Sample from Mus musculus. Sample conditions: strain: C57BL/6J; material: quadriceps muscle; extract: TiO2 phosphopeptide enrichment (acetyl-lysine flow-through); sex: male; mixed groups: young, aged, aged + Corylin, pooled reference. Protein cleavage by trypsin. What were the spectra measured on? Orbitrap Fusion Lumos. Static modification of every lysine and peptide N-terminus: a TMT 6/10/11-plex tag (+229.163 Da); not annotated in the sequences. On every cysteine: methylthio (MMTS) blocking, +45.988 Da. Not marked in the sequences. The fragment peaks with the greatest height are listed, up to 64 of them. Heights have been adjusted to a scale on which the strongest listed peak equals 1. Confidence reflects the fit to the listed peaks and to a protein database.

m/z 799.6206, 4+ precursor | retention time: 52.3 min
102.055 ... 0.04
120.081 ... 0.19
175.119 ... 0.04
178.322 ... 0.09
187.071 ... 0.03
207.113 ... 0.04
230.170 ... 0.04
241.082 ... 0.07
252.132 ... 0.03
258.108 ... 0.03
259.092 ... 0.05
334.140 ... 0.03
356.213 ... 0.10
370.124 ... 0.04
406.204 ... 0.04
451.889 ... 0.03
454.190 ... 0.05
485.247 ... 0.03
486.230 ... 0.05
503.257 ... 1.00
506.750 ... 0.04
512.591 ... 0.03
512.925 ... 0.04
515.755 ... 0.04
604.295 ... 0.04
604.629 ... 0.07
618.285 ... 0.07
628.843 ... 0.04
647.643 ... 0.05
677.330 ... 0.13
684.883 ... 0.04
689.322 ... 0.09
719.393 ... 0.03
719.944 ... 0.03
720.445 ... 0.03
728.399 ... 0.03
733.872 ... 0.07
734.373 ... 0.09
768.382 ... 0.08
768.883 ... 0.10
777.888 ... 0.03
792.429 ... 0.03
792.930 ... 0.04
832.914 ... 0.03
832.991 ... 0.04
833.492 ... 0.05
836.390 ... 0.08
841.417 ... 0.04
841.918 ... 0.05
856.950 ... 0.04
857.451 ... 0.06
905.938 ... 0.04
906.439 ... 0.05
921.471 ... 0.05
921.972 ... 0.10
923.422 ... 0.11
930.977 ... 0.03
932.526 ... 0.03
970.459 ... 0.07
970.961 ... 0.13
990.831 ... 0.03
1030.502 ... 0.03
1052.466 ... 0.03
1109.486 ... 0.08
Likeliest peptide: GS(ph)PVRHSPPELSQEEFGESFADPGSSR (prob. 98%)
Modified residues: phosphorylation on S2; Calculated mass: 3194.4509 Da; Precursor mass error: +0.8 ppm; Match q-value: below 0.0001; Organism: Mus musculus; Order not shown by the fragments: G1-S2, P3-S7, P8-E10, S12-Q13, G24-S26
Peak labels: 175.119 -> y1 | 406.204 -> y4 | 503.257 -> y5 | 252.132 -> y5++ | 618.285 -> y6 | 689.322 -> y7 | 836.390 -> y8 | 923.422 -> y9 | 1052.466 -> y10 | 1109.486 -> y11 | 454.190 -> b2 | 1030.502 -> b7 | 515.755 -> b7++ | 677.330 -> b10++ | 451.889 -> b10+++ | 733.872 -> b11++ | 841.417 -> b13++ | 905.938 -> b14++ | 604.295 -> b14+++ | 970.459 -> b15++ | 485.247 -> y5-H2O | 486.230 -> y5-NH3 | 356.213 -> b2-H3PO4 | 932.526 -> b7-H3PO4 | 506.750 -> b7-H2O++ | 684.883 -> b11-H3PO4++ | 728.399 -> b12-H3PO4++ | 768.382 -> b12-H2O++ | 792.429 -> b13-H3PO4++ | 856.950 -> b14-H3PO4++ | 921.471 -> b15-H3PO4++ | 187.071 -> int(GE) | 241.082 -> int(EE-H2O) | 258.108 -> int(QE) | 259.092 -> int(EE) | 334.140 -> int(EFG) | 102.055 -> E immonium | 120.081 -> F immonium | 230.170 -> cleaved tag | 604.629 -> b14+++ isotope | 734.373 -> b11++ isotope | 768.883 -> b12-H2O++ isotope | 792.930 -> b13-H3PO4++ isotope | 841.918 -> b13++ isotope | 857.451 -> b14-H3PO4++ isotope | 906.439 -> b14++ isotope | 921.972 -> b15-H3PO4++ isotope | 970.961 -> b15++ isotope